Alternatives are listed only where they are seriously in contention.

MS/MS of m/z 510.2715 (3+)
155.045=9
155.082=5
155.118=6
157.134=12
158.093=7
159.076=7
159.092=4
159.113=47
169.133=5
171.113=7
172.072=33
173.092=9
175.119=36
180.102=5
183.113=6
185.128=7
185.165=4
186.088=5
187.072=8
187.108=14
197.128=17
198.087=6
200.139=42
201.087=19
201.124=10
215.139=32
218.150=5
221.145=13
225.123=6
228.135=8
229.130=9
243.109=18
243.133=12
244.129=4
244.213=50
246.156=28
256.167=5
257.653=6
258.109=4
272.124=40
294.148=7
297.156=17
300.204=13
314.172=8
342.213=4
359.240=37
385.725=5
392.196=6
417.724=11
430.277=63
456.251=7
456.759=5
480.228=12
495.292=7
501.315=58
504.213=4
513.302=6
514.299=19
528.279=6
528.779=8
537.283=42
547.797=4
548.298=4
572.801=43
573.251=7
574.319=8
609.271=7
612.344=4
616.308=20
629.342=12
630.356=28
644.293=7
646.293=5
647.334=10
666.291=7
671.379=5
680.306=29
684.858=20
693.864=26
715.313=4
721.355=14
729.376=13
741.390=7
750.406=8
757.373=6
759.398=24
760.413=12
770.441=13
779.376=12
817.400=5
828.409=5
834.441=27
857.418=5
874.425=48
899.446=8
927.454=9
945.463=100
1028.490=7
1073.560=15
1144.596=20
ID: AAEIAKADEEAAIAR
Posterior probability: 99%
Mods: none
Molecular formula: C64H109N19O24
Theoretical neutral mass: 1527.7893 Da
Matched intensity: 58%
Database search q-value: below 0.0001
Observed mass: 1527.793 Da
Order not fixed by the main ion series: none
Fragment assignments: 157.13 -> internal IA-CO | 158.09 -> y1-NH3+ | 159.08 -> internal AD-CO | 173.09 -> internal AE-CO | 175.12 -> y1+ | 185.13 -> internal IA | 187.07 -> internal AD | 200.14 -> internal AK | 201.09 -> internal AE | 215.14 -> internal EI-CO | 225.12 -> internal EI-H2O | 229.13 -> y2-NH3+ | 243.13 -> internal EI | 244.13 -> a3+ | 246.16 -> y2+ | 256.17 -> internal AAI | 272.12 -> b3+ | 314.17 -> internal AEI | 342.21 -> y3-NH3+ | 359.24 -> y3+ | 430.28 -> y4+ | 501.32 -> y5+ | 528.28 -> y10-H2O++ | 537.28 -> y10++ | 572.80 -> y11++ | 612.34 -> y6-H2O+ | 629.34 -> y12++ | 630.36 -> y6+ | 684.86 -> y13-H2O++ | 693.86 -> y13++ | 729.38 -> y14++ | 741.39 -> y7-H2O+ | 759.40 -> y7+ | 874.43 -> y8+ | 899.45 -> b9+ | 927.45 -> y9-H2O+ | 945.46 -> y9+ | 1028.49 -> b10+ | 1073.56 -> y10+ | 1144.60 -> y11+
Probably mixed in: GNAVAEWM[Oxidation]K (2+), giving 172.07 -> b2+ | 243.11 -> b3+ | 294.15 -> y2+ | 480.23 -> y3+ | 609.27 -> y4+ | 680.31 -> y5+ | 779.38 -> y6+

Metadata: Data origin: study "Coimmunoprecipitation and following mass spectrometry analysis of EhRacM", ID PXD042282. The sample analysed here came from Entamoeba histolytica HM-1:IMSS. Conditions of this sample: strain: HM-1:IMSS; material: trophozoites; genotype: HA-EhRacM overexpression; treatment: DSP crosslinking; medium: BIS medium; extract: anti-HA co-immunoprecipitation eluate. The sample was digested using trypsin. The measurements were made on Orbitrap Fusion Lumos.